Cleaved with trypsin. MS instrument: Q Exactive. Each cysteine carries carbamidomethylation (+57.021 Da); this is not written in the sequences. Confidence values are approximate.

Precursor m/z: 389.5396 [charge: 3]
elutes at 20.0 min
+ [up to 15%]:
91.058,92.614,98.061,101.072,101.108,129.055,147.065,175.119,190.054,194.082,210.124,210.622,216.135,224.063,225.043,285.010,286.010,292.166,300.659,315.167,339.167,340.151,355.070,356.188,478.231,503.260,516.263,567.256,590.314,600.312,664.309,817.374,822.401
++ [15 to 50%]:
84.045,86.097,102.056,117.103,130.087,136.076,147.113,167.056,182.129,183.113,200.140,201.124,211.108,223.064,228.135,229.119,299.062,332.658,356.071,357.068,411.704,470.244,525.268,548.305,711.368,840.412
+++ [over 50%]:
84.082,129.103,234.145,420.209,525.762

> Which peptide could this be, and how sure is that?
1. VQVEYKGESK, firm, 99%

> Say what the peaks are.
84.045,immonium E-H2O
84.082,immonium K-NH3
101.072,immonium Q
101.108,immonium K
102.056,immonium E
129.103,y1-H2O
130.087,y1-NH3
136.076,immonium Y
147.113,y1
200.140,a2
210.124,b2-H2O
211.108,b2-NH3
216.135,y2-H2O
228.135,b2
234.145,y2
315.167,internal-KGE
356.188,y6++
411.704,y7-H2O++
420.209,y4
470.244,y8++
478.231,internal-EYKG
525.268,y9-H2O++
525.762,y9-NH3++
548.305,y5
711.368,y6
822.401,y7-H2O
840.412,y7

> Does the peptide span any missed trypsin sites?
The chain stayed uncut after K6, which makes 1.

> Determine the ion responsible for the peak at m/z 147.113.
m/z: 147.113 | Ion: y1 | Description: the last residue (K), charge 1+

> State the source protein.
Heat shock protein 8 (HSPA8, A0A671U983), residues 103 to 112.